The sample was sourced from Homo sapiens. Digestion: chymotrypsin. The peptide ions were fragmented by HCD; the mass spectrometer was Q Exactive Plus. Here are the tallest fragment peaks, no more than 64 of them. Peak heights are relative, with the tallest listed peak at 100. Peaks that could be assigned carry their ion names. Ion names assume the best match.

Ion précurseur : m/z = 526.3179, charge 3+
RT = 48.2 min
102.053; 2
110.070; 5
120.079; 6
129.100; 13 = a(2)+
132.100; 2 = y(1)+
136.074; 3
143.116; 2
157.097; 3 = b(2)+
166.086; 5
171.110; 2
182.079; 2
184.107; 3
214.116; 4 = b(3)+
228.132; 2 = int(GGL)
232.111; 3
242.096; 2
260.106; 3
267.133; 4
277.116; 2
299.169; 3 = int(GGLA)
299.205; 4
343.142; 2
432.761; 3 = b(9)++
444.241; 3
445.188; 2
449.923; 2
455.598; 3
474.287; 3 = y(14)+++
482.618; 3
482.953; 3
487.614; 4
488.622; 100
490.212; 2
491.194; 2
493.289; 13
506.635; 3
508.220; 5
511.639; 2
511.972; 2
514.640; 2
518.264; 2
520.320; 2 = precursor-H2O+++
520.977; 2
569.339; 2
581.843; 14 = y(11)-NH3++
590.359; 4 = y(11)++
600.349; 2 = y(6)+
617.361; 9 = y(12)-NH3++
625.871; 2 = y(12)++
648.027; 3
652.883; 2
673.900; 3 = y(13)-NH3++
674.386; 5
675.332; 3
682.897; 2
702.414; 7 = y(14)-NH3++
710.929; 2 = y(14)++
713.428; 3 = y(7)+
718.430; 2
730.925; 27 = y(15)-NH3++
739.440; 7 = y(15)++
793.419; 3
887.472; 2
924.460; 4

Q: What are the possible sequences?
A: VGGLAPGRRLGPGTRL
Assignment confidence: 0.99